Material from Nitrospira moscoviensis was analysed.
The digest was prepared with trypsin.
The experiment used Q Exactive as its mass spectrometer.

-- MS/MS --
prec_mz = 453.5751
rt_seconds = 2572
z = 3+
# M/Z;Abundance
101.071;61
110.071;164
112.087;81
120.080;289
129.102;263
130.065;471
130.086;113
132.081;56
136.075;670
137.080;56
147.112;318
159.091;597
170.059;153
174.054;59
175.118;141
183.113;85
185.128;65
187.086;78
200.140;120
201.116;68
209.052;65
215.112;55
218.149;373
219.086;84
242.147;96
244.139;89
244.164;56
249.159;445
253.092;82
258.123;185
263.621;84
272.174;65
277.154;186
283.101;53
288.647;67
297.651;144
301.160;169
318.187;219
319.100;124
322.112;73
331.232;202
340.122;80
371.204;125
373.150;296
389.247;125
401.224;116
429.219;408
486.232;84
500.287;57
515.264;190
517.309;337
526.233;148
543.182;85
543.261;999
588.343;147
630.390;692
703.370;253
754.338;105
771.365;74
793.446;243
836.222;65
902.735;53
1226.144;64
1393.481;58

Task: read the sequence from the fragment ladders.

The precursor ion at m/z 453.5751 carries charge 3+, so its neutral mass is 1357.703 Da.

With water plus a proton (19.018) as the starting point, the y ladder from the C-terminus reads:
y1 147.112: +128.094 = K
y2 218.149: +71.037 = A
y3 331.232: +113.083 = L/I
y4 517.309: +186.077 = W
y5 588.343: +71.034 = A
y6 703.370: +115.027 = D
Difference between MH+ and the last y ion: 655.34 = residues not identified by this step

b series, read from the N-terminus, beginning at a proton (1.007):
b2 244.139: +243.132 = possibly D + K, or R + S (order not shown)
b3 301.160: +57.021 = G
b4 429.219: +128.059 = Q
b5 543.261: +114.042 = N
b7 771.365: +228.104 = possibly D + L/I, or E + V, or M + P, or N + N (order not shown)

Joining the ladders at b 543.261 and y 703.370: 113.09 = L/I

Result: [243.132 Da]GQNLDAWLAK, incomplete where a mass is shown. Each L may be isoleucine.

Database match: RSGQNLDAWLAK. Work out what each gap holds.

RS accounts for the 243.132 gap (calc. 243.133).
Calculated mass 1357.710 Da; observed 1357.703 Da.

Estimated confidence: 99%
Fragment ions:
101.071 Imm-Q
112.087 Imm-R-NH3
129.102 y1-H2O+
130.086 y1-NH3+
147.112 y1+
159.091 Imm-W
200.140 y2-H2O+
215.112 b4++
218.149 y2+
244.139 b2+
263.621 b5-NH3++
301.160 b3+
331.232 y3+
371.204 internal-AWL
373.150 internal-DAW
401.224 a4+
429.219 b4+
486.232 internal-LDAW
500.287 y4-NH3+
515.264 a5+
517.309 y4+
526.233 b5-NH3+
543.261 b5+
588.343 y5+
703.370 y6+
754.338 b7-NH3+
771.365 b7+